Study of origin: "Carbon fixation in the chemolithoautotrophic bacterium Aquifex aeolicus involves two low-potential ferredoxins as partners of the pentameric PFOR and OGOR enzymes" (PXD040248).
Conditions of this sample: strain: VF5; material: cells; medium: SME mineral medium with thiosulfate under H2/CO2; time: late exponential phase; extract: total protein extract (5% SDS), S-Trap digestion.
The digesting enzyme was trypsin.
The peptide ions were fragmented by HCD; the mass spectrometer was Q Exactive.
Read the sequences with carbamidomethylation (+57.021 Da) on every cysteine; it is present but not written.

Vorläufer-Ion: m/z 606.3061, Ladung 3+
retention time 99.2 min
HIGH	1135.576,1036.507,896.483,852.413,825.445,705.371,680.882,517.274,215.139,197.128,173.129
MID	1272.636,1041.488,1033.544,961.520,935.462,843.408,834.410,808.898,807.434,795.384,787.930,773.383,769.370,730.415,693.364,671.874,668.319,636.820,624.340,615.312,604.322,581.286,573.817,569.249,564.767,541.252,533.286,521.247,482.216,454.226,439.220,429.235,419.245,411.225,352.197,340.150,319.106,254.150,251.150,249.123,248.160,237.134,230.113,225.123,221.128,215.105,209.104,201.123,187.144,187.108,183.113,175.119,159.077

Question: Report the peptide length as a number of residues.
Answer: Number of residues: 16.

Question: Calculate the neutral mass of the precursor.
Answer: With 1.00728 as the proton mass, (m/z − 1.00728) × 3 = 1815.896 Da.

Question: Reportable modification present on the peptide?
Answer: No, none to report.

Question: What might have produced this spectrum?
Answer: ISACLHVTTETANLMR
Confidence: 99%

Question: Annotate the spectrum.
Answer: 175.119 y1 +R; 419.245 y3 +LM; 533.286 y4 +N; 604.322 y5 +A; 705.371 y6 +T; 834.410 y7 +E; 935.462 y8 +T; 1036.507 y9 +T; 1135.576 y10 +V; 1272.636 y11 +H; 636.820 y11^2; 693.364 y12^2 +L; 773.383 y13^2 +C; 808.898 y14^2 +A; 852.413 y15^2 +S; 201.123 b2 +IS; 843.408 y15-H2O^2; 183.113 b2-H2O; 254.150 b3-H2O; 173.129 a2; 159.077 int(SA); 237.134 int(HV); 251.150 int(LH); 319.106 int(SAC); 482.216 int(ACLH)
Probable co-eluting peptide: EIDVLTIHAPLTHETK (3+, m/z 606.33): 248.160 y2; 615.312 y5; 825.445 y7; 896.483 y8; 1033.544 y9